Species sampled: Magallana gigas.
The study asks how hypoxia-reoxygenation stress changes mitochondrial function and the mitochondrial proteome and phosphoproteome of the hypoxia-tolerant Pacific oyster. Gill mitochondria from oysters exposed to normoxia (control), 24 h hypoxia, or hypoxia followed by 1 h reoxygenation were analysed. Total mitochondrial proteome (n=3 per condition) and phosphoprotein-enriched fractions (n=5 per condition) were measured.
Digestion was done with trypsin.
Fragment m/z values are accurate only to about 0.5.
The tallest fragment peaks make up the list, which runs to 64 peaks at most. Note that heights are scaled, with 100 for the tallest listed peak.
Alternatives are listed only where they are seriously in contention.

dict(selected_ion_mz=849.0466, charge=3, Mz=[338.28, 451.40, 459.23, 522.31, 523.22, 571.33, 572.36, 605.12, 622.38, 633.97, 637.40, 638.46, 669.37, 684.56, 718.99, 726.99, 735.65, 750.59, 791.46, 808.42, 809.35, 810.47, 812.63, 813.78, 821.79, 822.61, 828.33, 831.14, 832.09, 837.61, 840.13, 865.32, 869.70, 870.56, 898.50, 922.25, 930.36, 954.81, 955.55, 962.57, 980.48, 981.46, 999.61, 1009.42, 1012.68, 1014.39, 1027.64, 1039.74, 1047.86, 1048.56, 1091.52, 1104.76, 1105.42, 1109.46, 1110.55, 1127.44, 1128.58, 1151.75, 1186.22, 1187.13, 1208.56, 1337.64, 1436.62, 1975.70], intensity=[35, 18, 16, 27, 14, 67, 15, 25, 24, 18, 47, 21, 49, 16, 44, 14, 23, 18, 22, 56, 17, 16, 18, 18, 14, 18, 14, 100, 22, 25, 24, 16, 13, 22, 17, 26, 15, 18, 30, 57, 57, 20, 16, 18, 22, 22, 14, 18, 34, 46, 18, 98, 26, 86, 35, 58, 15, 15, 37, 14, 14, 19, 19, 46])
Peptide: LC[+57.0215]NAYWNSQEAVEDDLDALYR
Match probability: 99%
Alternatives: none close
Elemental formula: C110H161N29O39S | Monoisotopic mass: 2544.1227 Da | Precursor error: -1.9 ppm | Share of listed intensity explained: 58% | Bonds covered: 16 of 20 | Precursor neutral mass: 2544.118 Da | Order not fixed by the main ion series: L1-A4, Q9-E10
Peak annotations:
mz,ion
338.28,y2
451.40,y3
459.23,b4
522.31,y4
605.12,y10^2
622.38,b5
633.97,b10^2
637.40,y5
638.46,y5 isotope
669.37,b11^2
718.99,b12^2
750.59,y6
808.42,b6
809.35,b6 isotope
812.63,y14^2
865.32,y7
869.70,y15^2
898.50,b15^2
922.25,b7
954.81,b16^2
962.57,y16^2
980.48,y8
981.46,y8 isotope
1009.42,b8
1012.68,b17^2
1047.86,b18^2
1091.52,y9-18
1104.76,b19^2
1109.46,y9
1110.55,y9 isotope
1186.22,b20^2
1208.56,y10
1337.64,b11
1436.62,b12